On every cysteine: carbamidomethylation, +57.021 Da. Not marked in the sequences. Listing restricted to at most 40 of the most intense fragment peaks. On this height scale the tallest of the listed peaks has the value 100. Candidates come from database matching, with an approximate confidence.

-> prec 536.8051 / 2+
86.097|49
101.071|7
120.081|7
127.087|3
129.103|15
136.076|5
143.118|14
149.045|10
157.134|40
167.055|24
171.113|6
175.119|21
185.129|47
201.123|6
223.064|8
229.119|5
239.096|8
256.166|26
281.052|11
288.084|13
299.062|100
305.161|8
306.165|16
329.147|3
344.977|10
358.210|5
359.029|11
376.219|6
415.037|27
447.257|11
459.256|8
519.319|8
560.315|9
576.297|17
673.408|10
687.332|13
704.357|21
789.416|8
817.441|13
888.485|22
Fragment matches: 86.097 (imm. L/I) | 101.071 (imm. Q) | 129.103 (y(1)-H2O) | 157.134 (a(2)) | 185.129 (b(2)) | 256.166 (b(3)) | 329.147 (int. QEA) | 358.210 (y(3)-H2O) | 376.219 (y(3)) | 447.257 (y(4)) | 576.297 (y(5)) | 687.332 (y(6)-NH3) | 704.357 (y(6)) | 817.441 (y(7)) | 888.485 (y(8))
First choice: LAALQEAQTK
Est. probability: 99%
Elemental formula: C46H81N13O16
Backbone bonds with an ion: 6 of 9
Stretches of unproven order: L1-A2, Q8-K10

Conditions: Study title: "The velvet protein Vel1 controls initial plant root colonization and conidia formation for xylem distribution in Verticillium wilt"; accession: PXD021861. The sample was sourced from Verticillium dahliae JR2. Experimental condition: strain: JR2; material: vegetative mycelium; medium: potato dextrose medium; time: 72 h growth; extract: GFP-Trap affinity pull-down eluate. Proteolytic enzyme: trypsin. Instrument used: Q Exactive HF. Fragmentation used: HCD.